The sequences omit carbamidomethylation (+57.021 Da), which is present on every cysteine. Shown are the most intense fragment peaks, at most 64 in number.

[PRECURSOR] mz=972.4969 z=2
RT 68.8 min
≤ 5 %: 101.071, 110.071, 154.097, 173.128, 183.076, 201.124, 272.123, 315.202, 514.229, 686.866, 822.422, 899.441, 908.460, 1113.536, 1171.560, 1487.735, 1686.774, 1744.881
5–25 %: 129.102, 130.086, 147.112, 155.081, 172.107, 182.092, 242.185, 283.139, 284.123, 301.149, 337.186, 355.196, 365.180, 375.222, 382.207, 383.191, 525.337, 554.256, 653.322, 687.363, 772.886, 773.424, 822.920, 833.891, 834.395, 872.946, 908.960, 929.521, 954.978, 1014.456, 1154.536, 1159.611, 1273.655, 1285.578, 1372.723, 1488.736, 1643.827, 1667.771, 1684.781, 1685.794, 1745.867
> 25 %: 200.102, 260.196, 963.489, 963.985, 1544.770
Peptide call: QATVGDVNTERPGMLDLK, firm
Formula: C81H138N24O29S
Calculated monoisotopic mass: 1942.9782 Da
Mass error: +0.5 ppm
Intensity explained: 87%
Backbone bonds with an ion: 13 of 17
Protein: Acyl-CoA-binding protein (DBI, A0A5F5PJZ0)
Position in protein: 95-112
Protein's organism: Equus caballus
Precursor neutral mass: 1942.979 Da
Residues whose order the peaks leave open: T9-E10, P12-L15
Identified fragments: 147.11 -> y1 +K; 260.20 -> y2 +L; 375.22 -> y3 +D; 773.42 -> y7; 929.52 -> y8 +R; 1159.61 -> y10 +TE; 1273.66 -> y11 +N; 1372.72 -> y12 +V; 686.87 -> y12++; 1487.74 -> y13 +D; 1544.77 -> y14 +G; 772.89 -> y14++; 1643.83 -> y15 +V; 822.42 -> y15++; 1744.88 -> y16 +T; 872.95 -> y16++; 908.46 -> y17++ +A; 200.10 -> b2 +QA; 301.15 -> b3 +T; 1171.56 -> b11; 1684.78 -> b16; 899.44 -> b17++ +L; 129.10 -> y1-H2O; 130.09 -> y1-NH3; 242.19 -> y2-H2O; 182.09 -> b2-H2O; 183.08 -> b2-NH3; 283.14 -> b3-H2O; 284.12 -> b3-NH3; 382.21 -> b4-H2O; 383.19 -> b4-NH3; 554.26 -> b6-H2O; 653.32 -> b7-H2O; 1154.54 -> b11-NH3; 1667.77 -> b16-NH3; 833.89 -> b16-H2O++; 101.07 -> a1; 172.11 -> a2; 963.49 -> precursor-H2O++; 963.99 -> precursor-NH3++; 155.08 -> int. PG; 173.13 -> int. TV-CO; 201.12 -> int. TV; 272.12 -> int. VGD; 514.23 -> int. PGMLD; 822.92 -> y15++ isotope; 834.40 -> b16-H2O++ isotope; 908.96 -> y17++ isotope; 1685.79 -> b16 isotope

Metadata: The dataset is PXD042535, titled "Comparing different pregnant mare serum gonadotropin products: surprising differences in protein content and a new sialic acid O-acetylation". Source organism: Equus caballus. The study compares the protein composition and the site-specific N-glycosylation of four commercial pregnant mare serum gonadotropin (equine chorionic gonadotropin) products by proteomics. Each product is one run, analysed for protein identification and glycopeptides. 50 µg of each product digested by modified FASP (3K MWCO filter, DTT reduction, iodoacetamide alkylation) with trypsin or GluC for 16 h, C18 ZipTip desalting; LC-MS/MS on Q Exactive. Sample conditions: material: pregnant mare serum gonadotropin product; product: company D. Enzyme used for proteolysis: trypsin. Recorded on Q Exactive.